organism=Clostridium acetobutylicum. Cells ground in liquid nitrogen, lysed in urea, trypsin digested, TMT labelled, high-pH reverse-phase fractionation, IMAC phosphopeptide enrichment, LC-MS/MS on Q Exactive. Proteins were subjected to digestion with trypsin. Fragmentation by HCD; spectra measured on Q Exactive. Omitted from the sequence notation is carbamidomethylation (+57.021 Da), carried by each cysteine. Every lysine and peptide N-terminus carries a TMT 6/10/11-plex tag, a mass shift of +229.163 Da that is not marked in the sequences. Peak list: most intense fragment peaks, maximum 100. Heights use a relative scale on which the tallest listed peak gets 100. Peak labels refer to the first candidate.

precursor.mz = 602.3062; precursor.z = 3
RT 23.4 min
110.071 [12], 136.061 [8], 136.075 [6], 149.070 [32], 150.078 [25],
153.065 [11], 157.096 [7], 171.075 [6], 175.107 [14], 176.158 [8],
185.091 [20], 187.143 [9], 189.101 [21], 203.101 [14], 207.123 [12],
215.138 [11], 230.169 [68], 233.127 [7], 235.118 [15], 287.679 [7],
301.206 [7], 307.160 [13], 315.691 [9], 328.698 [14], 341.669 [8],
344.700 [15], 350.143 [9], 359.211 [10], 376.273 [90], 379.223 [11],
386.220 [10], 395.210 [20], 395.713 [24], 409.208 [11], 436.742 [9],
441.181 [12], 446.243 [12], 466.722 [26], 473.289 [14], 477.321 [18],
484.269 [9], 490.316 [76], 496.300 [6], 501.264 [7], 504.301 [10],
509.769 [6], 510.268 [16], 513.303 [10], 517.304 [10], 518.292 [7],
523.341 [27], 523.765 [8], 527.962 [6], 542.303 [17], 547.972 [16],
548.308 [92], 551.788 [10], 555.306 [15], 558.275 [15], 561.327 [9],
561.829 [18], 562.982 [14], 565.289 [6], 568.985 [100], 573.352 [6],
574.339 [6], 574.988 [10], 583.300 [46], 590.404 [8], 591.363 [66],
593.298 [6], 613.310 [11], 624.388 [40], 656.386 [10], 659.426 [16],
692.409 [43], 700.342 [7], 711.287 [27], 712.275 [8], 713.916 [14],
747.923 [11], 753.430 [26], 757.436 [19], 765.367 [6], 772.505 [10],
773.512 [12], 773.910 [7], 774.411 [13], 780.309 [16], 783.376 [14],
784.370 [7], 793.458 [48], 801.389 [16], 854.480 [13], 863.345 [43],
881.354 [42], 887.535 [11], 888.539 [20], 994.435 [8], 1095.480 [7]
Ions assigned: cleaved tag (230.169), b1 (301.206), y1 (376.273), y2-NH3 (473.289), b3-H3PO4 (484.269), y2 (490.316), y7^2 (504.301), y3-H2O (573.352), y3-NH3 (574.339), y3 (591.363), b4-H3PO4 (613.310), y4 (692.409), b5-H3PO4 (700.342), b4 (711.287), b5-H2O (780.309), y5 (793.458), b6-H3PO4 (801.389), b6-H2O (881.354), y6-H2O (888.539), b7-H2O (994.435), b8-H2O (1095.480)
Leading candidate: AS[Phospho]NESTITTTNK, very high
Monoisotopic mass: 1803.9021 Da
Precursor error: -3.0 ppm
Explained intensity: 33%
Cleavages seen: 8 of 11
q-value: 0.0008
Organism: Clostridium acetobutylicum